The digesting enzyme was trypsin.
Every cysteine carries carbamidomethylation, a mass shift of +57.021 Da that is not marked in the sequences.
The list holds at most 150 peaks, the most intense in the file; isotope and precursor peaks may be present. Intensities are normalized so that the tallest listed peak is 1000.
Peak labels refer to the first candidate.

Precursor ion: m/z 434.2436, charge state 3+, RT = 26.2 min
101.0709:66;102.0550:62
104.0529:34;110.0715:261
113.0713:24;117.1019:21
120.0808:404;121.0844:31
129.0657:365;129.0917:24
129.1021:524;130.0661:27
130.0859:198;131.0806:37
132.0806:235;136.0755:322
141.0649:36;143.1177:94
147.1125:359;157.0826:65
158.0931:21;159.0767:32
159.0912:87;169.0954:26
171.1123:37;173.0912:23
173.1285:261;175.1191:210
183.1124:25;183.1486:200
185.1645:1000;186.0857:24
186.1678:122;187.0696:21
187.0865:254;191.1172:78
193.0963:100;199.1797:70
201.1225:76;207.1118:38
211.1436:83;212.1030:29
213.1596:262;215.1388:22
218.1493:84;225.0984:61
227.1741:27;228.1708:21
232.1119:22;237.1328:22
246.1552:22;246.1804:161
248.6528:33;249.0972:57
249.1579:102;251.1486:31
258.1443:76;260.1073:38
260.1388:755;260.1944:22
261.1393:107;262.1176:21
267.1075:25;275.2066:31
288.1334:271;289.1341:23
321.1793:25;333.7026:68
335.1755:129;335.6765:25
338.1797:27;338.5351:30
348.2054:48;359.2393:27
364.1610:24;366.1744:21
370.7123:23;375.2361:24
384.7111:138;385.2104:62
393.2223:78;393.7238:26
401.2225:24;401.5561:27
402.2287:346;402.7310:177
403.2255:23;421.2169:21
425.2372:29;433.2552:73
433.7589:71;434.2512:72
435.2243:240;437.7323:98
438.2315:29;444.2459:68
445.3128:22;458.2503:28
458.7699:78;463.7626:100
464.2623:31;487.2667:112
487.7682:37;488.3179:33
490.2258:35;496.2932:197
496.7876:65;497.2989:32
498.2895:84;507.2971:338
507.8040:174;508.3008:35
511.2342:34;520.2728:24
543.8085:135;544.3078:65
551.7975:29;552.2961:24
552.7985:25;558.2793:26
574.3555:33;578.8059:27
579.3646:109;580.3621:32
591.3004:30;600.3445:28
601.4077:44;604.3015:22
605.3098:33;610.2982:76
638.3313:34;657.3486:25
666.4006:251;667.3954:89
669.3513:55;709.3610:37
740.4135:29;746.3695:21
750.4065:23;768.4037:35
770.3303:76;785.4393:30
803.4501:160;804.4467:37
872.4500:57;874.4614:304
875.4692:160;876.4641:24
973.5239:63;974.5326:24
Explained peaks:
- y1+ +K, 147.1125
- y2+ +V, 246.1804
- y3++ +V, 173.1285
- y5+ +PH, 579.3646
- y6++ +S, 333.7026
- y7+ +H, 803.4501
- y7++, 402.2287
- y8++ +L, 458.7699
- y9++ +P, 507.2971
- y9+++, 338.5351
- b2+ +TW, 288.1334
- y1-H2O+, 129.1021
- y1-NH3+, 130.0859
- y2-H2O+, 228.1708
- y7-H2O+, 785.4393
- y7-H2O++, 393.2223
- y9-H2O++, 498.2895
- a2+, 260.1388
- internal LHS, 338.1797
- internal PLH, 348.2054
- internal SPHV, 421.2169
- internal PHVV, 433.2552
- immonium H, 110.0715
- immonium W, 159.0912
- a2+ isotope, 261.1393
- b2+ isotope, 289.1341
- y7-H2O++ isotope, 393.7238
- y7++ isotope, 402.7310
- y7+ isotope, 804.4467
Call: TWPLHSPHVVK
ID confidence: 75%
Alternatives: TWPIHSPHVVK 20%
The I/L forms fit the peaks equally well.
Probably mixed in: VILVGNEEAVKK/3 at m/z 433.59, with b2+ 213.1596, y2+ 275.2066, y4+ 445.3128, y5+ 574.3555, y8+ 874.4614, y9+ 973.5239